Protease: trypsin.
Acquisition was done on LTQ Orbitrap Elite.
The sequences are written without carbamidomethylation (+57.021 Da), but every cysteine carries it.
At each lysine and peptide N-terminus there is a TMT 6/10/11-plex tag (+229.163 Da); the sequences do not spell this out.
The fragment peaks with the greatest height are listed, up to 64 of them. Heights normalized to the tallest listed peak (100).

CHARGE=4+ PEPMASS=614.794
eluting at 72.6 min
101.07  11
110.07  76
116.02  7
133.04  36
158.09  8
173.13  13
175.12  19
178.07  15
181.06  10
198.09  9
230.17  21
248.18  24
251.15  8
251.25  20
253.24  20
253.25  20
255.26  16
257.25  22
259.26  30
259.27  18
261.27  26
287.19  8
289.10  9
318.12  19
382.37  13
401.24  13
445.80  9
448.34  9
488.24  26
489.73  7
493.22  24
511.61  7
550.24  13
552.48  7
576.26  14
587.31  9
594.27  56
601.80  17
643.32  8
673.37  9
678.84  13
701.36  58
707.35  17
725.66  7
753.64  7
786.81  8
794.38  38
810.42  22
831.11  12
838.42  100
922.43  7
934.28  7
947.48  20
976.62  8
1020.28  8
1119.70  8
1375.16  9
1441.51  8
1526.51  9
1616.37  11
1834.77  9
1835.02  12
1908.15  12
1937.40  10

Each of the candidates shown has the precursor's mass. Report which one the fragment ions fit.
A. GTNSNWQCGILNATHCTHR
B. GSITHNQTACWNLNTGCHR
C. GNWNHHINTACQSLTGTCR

Which one? C, GNWNHHINTACQSLTGTCR.

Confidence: strong, 90%
Peak identities:
* 838.42 = b5
* 110.07 = imm H
* 701.36 = b4
* 594.27 = y5
* 794.38 = y7
* 133.04 = imm C(cam)
* 488.24 = b6^2
* 493.22 = y4
* 810.42 = a5
* 230.17 = intact tag
* 175.12 = y1
* 318.12 = y2-17
* 601.80 = b8^2
* 707.35 = y6
* 576.26 = y5-18
* 401.24 = b2
* 678.84 = b10-18^2
* 101.07 = imm Q
* 289.10 = CQ internal
* 587.31 = b3
* 673.37 = a4
* 251.15 = HI internal
* 643.32 = b9-18^2
* 158.09 = y1-17
* 287.19 = b1
* 922.43 = y8